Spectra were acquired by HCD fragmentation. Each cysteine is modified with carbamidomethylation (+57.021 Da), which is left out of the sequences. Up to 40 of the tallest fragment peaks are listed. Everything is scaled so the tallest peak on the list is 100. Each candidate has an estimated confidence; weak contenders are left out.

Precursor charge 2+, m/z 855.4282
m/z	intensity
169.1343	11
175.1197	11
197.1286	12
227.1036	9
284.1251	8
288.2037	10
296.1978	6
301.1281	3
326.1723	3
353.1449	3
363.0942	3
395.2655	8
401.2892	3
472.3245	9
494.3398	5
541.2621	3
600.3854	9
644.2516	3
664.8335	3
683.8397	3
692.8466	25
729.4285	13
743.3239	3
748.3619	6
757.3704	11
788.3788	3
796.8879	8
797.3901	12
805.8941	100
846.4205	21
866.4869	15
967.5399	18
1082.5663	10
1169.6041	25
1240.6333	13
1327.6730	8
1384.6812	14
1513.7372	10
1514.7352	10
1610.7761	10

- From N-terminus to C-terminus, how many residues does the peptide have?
  16 amino acid residues.

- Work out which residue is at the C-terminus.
  It is arginine (R).

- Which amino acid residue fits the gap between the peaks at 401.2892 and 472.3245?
  A difference of 71.0353 is observed; it matches alanine (A), residue mass 71.0371.

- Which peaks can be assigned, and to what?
  169.13 = a2, 175.12 = y1, 197.13 = b2, 227.10 = int(PE), 284.13 = int(PEG), 288.20 = y2, 326.17 = b3, 401.29 = y3, 472.32 = y4, 541.26 = b6, 600.39 = y5, 683.84 = y13-H2O++, 692.85 = y13++, 729.43 = y6, 743.32 = b8, 748.36 = y14-H2O++, 757.37 = y14++, 796.89 = y15-H2O++, 797.39 = y15-NH3++, 805.89 = y15++, 846.42 = precursor-H2O++, 866.49 = y7, 967.54 = y8, 1082.57 = y9, 1169.60 = y10, 1240.63 = y11, 1327.67 = y12, 1384.68 = y13, 1513.74 = y14, 1514.74 = y14 isotope, 1610.78 = y15

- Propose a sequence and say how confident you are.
  1) VPEGSASDTHEQAILR, 99%

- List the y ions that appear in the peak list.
  y1, y2, y3, y4, y5, y6, y7, y8, y9, y10, y11, y12, y13, y14 and y15.

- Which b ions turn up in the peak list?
  b2, b3, b6 and b8.